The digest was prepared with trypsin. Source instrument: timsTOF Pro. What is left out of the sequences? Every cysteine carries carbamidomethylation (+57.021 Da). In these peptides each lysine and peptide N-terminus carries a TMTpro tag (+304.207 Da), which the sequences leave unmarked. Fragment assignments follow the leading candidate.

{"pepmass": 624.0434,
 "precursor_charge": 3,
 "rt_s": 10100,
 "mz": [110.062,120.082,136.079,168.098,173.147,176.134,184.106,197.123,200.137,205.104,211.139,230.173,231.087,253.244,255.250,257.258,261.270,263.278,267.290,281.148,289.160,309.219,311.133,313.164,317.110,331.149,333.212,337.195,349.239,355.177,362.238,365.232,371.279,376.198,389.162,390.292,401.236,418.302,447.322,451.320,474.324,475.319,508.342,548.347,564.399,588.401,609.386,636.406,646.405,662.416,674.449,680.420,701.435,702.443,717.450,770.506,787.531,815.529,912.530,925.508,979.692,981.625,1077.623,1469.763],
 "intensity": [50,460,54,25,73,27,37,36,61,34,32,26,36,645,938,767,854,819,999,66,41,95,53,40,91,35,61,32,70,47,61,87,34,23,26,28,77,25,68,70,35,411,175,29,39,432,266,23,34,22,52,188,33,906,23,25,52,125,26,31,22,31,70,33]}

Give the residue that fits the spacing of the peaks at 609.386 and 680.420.
Here the gap is 71.034, a match for alanine (A) with its residue mass of 71.037.

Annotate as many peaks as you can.
451.320 y1 +K, 508.342 y2 +G, 609.386 y3 +T, 680.420 y4 +A, 362.238 b1 +G, 475.319 b2 +I, 588.401 b3 +I, 702.443 b4 +N, 815.529 b5 +I, 1077.623 b7 +FD, 662.416 y4-H2O, 447.322 a2, 674.449 a4, 787.531 a5, 120.082 immonium F

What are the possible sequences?
GIINIFDIATGK, near certain

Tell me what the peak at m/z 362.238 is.
Peak at m/z 362.238, assigned b1: the first residue (G), charge 1+.

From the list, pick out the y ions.
y1, y2, y3 and y4.